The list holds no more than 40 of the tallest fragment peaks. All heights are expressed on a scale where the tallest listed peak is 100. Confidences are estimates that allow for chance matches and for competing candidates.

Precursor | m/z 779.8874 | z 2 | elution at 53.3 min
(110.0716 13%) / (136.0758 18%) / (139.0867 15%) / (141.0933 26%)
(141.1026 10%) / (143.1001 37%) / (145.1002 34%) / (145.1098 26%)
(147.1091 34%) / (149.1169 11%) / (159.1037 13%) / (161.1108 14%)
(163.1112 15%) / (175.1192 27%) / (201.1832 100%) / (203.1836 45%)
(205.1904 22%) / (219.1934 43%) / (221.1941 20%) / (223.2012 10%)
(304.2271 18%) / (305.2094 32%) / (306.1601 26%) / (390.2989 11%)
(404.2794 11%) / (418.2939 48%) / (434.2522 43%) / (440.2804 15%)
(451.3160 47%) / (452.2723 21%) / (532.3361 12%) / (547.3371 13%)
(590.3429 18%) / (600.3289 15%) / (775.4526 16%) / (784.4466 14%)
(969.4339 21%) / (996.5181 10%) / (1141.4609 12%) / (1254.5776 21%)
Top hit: (+304.21)-LGDLYEEEMR (confidence 0.90)
PTMs: an iTRAQ 8-plex tag on the N-terminus
Molecular formula: C60[13C]7H107N16[15N]O23S
Calculated monoisotopic mass: 1557.7652 Da
Cleavages seen: 4 of 9
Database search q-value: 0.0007
Protein's organism: Homo sapiens
Measured neutral mass: 1557.760 Da
Annotation:
(110.0716 13%) ? / (136.0758 18%) Imm-Y / (139.0867 15%) ? / (141.0933 26%) ?
(141.1026 10%) ? / (143.1001 37%) ? / (145.1002 34%) ? / (145.1098 26%) ?
(147.1091 34%) ? / (149.1169 11%) ? / (159.1037 13%) ? / (161.1108 14%) ?
(163.1112 15%) ? / (175.1192 27%) y1 / (201.1832 100%) ? / (203.1836 45%) ?
(205.1904 22%) ? / (219.1934 43%) ? / (221.1941 20%) ? / (223.2012 10%) ?
(304.2271 18%) ? / (305.2094 32%) intact tag / (306.1601 26%) y2 / (390.2989 11%) a1
(404.2794 11%) ? / (418.2939 48%) b1 / (434.2522 43%) ? / (440.2804 15%) ?
(451.3160 47%) ? / (452.2723 21%) ? / (532.3361 12%) ? / (547.3371 13%) ?
(590.3429 18%) b3 / (600.3289 15%) ? / (775.4526 16%) ? / (784.4466 14%) ?
(969.4339 21%) y7 / (996.5181 10%) ? / (1141.4609 12%) y9 / (1254.5776 21%) ?

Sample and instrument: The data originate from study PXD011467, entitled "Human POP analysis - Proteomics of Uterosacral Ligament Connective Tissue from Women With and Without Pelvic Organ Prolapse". Sample organism: Homo sapiens. The sample: material: uterosacral ligament connective tissue. Digestion enzyme: trypsin. Data acquired on Q Exactive.